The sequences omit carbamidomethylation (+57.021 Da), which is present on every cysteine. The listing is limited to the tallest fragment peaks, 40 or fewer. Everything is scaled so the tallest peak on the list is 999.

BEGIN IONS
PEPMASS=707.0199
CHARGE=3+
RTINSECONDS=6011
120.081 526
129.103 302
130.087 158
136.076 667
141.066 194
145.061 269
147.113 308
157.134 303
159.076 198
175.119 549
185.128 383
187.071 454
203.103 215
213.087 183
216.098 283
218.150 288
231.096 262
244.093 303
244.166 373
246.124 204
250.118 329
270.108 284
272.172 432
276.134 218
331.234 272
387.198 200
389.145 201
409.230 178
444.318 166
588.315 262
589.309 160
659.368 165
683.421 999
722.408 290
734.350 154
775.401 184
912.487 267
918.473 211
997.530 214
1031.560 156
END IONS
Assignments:
imm Y 136.076
y1 175.119
internal GGE 244.093
a2 250.118
y6 683.421
y8 912.487
ID: NYSSGGEGGATLINDPALINR
Reliability: uncertain
Not ruled out: none found
Probably co-isolated: GETEFQYDILAK (2+), giving y1 147.113, b2 187.071, y2 218.150, y3 331.234, y4 444.318, y6 722.408, y8 997.530

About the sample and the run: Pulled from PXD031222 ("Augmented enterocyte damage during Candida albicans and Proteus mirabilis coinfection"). The study's record names Candida albicans and Proteus mirabilis HI4320. Conditions of this sample: strain: HI4320; medium: KBM cell culture medium; treatment: none (unconditioned medium); time: 5 h. Proteolysis: trypsin. Measured on Q Exactive HF.